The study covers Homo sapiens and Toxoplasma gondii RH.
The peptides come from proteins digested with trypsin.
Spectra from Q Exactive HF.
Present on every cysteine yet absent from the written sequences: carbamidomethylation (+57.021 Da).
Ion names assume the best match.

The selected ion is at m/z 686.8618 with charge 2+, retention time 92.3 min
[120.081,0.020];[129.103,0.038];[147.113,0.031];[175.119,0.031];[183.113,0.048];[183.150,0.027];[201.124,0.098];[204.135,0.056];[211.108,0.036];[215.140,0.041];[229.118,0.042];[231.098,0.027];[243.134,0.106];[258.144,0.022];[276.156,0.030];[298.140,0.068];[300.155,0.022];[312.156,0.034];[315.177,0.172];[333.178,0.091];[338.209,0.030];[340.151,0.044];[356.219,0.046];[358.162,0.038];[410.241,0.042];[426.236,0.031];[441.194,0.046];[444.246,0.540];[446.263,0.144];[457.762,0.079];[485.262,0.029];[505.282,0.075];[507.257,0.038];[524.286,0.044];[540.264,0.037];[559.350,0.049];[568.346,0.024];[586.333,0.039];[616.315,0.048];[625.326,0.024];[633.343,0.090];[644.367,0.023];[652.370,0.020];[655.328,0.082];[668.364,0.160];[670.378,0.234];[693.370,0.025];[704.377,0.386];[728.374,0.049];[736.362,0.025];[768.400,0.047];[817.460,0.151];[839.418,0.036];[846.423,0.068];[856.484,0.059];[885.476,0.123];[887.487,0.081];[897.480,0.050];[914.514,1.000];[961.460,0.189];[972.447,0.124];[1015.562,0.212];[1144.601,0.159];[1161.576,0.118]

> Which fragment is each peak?
y1 147.113, y4 505.282, y5 633.343, y6 704.377, y7 817.460, y8 914.514, y8++ 457.762, y9 1015.562, y10 1144.601, b2 229.118, b3 358.162, y1-H2O 129.103, y5-NH3 616.315, y8-NH3 897.480, b2-H2O 211.108, b3-H2O 340.151, b4-H2O 441.194, a2 201.124, internal-ET 231.098, internal-PIAQ 410.241, internal-PIAQN 524.286, internal-PIAQNM 655.328

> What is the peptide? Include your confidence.
EVETPIAQNMLK
Conf.: 99%

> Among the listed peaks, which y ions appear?
y1, y4, y5, y6, y7, y8, y9 and y10.

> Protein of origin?
Chaperone clpB 1 protein, putative (BN1205_055550, A0A0F7USX6, Toxoplasma gondii), residues 991 to 1002; it is shared, with other genes numbering 1.

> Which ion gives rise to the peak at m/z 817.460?
Ion y7 is the peak at m/z 817.460: the last 7 residues (IAQNMLK), charge 1+.